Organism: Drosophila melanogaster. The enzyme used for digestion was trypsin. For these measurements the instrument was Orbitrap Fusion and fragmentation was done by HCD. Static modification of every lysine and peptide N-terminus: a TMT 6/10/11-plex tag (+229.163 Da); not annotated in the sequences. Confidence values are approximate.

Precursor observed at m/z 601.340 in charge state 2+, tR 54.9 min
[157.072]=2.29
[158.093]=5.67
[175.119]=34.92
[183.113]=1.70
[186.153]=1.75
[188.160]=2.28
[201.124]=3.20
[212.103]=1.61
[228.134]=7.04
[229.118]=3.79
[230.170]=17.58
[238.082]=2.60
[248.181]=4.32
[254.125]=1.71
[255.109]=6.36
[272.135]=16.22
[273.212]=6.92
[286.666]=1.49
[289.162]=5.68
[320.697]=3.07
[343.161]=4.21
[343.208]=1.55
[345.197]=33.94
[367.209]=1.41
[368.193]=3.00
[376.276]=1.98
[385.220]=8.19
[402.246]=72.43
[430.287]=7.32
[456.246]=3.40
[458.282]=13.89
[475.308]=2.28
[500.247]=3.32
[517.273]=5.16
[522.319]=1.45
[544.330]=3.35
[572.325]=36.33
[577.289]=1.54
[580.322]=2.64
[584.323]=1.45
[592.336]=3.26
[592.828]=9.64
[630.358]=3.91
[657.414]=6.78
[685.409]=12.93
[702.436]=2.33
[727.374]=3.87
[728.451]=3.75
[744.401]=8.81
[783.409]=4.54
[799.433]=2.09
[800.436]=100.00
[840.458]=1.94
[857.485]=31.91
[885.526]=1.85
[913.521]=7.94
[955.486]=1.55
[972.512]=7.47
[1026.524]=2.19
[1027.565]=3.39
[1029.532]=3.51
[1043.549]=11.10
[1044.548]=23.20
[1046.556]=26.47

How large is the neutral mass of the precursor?
The value is 1200.665 Da, the product of (m/z − 1.00728) and 2.

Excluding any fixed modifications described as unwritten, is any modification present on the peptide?
The answer is no.

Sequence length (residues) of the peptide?
Length: 8 residues.

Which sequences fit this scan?
DINLDINR
Est. probability: 99%

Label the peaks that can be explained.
[(175.119, "y1"), (289.162, "y2"), (402.246, "y3"), (517.273, "y4"), (630.358, "y5"), (744.401, "y6"), (857.485, "y7"), (345.197, "b1"), (458.282, "b2"), (572.325, "b3"), (685.409, "b4"), (800.436, "b5"), (913.521, "b6"), (1027.565, "b7"), (158.093, "y1-NH3"), (272.135, "y2-NH3"), (385.220, "y3-NH3"), (500.247, "y4-NH3"), (727.374, "y6-NH3"), (840.458, "y7-NH3"), (783.409, "b5-NH3"), (430.287, "a2"), (544.330, "a3"), (657.414, "a4"), (885.526, "a6"), (592.336, "precursor-H2O(2+)"), (592.828, "precursor-NH3(2+)"), (201.124, "LD-CO internal"), (228.134, "IN internal"), (229.118, "LD internal"), (343.161, "NLD internal"), (456.246, "INLD internal"), (230.170, "tag ion")]

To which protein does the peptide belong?
Valine--tRNA ligase (ValRS, A0A0B4KF06), residues 733 to 740; number of other genes with the same peptide: 1.

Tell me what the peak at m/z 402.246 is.
The peak at m/z 402.246 belongs to y3, i.e. the last 3 residues (INR), charge 1+.

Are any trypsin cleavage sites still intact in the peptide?
None were missed.